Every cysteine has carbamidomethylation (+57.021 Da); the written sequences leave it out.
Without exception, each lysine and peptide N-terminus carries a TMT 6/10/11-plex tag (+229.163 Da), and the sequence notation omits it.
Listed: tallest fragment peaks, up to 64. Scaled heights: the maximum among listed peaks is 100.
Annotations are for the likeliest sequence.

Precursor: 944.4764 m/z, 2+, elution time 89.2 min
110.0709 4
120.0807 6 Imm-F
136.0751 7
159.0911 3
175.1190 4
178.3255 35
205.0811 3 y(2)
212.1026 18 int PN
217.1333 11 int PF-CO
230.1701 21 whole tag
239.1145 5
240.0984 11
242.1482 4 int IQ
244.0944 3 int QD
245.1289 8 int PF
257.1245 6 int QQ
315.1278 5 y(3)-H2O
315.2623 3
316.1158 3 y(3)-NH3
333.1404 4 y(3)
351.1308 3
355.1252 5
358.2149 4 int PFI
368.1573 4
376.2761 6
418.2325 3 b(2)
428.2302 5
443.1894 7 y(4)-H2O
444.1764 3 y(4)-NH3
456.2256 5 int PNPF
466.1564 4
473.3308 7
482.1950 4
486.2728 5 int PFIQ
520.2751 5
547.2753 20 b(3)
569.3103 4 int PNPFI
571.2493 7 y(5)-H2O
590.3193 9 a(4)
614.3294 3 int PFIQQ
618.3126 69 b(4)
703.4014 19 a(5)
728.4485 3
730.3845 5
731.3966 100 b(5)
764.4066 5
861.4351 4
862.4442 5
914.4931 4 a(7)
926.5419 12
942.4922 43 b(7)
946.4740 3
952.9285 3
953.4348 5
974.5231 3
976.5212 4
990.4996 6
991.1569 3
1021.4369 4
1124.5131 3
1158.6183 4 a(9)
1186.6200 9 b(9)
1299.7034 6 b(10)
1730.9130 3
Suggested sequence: GMEAIPNPFIQQQDA (confidence 99%)
Modifications: only the fixed ones
Formula: C80[13C]4H131N20[15N]O26S
Theoretical neutral mass: 1886.9399 Da
Error: -0.9 ppm
Explained intensity: 69%
Bonds covered: 9 of 14
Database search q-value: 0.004
Taxon: Homo sapiens
Termini: one end was not made by the enzyme
Residues whose order the peaks leave open: G1-M2, P6-N7, P8-F9, D14-A15

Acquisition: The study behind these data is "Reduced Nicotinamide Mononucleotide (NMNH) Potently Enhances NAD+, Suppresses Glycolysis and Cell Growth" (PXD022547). The sample was prepared from Homo sapiens. The proteins had been digested by trypsin. The instrument was Orbitrap Fusion Lumos, and the fragmentation method was HCD.